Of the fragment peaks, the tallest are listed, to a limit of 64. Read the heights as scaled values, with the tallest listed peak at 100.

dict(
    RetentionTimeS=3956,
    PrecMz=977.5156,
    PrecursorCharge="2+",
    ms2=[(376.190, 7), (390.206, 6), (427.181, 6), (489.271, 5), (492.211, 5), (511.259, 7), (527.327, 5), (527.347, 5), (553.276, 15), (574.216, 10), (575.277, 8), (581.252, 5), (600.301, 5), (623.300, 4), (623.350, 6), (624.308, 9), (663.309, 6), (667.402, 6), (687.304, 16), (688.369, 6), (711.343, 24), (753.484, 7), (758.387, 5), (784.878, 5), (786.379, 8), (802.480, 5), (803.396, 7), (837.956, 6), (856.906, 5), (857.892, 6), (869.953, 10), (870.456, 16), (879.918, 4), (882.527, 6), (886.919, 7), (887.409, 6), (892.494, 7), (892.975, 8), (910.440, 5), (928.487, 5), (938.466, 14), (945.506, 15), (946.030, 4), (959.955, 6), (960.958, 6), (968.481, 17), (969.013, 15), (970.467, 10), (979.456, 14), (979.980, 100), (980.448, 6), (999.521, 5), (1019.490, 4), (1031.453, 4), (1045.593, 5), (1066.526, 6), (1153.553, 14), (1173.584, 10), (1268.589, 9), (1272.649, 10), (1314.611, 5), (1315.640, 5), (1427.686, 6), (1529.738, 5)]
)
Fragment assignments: 527.327 b5 | 581.252 y5 | 753.484 b7 | 869.953 y15^2+ | 870.456 y15^2+ 13C | 882.527 b8 | 945.506 parent-CH4SO^2+ | 969.013 parent-NH3^2+ | 1045.593 b9 | 1314.611 y11 | 1427.686 y12
Peptide: SKPLTLLEYNLTM[+15.9949]DTAK
Conf.: 0.90
PTMs: oxidation on M13
Molecular formula: C86H144N20O29S
Monoisotopic mass: 1953.0129 Da
Intensity explained: 16%
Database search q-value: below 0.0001
Source protein: WD repeat-containing protein 7 (WDR7, Q9Y4E6)
Taxon: Homo sapiens
Measured neutral mass: 1953.017 Da
Order not fixed by the main ion series: S1-K2, P3-T5, N10-T12, M13-K17
Probably co-isolated: LAQDFLDSQNLSAYNTR (2+), giving 390.206 y3 | 575.277 b5 | 624.308 y5 | 688.369 b6 | 711.343 y6 | 803.396 b7 | 938.466 y8 | 1066.526 y9 | 1153.553 y10 | 1268.589 y11

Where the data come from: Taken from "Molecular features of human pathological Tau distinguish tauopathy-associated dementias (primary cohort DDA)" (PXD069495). Material from Homo sapiens was analysed. Digestion was done with trypsin. The measurements were made on timsTOF Pro.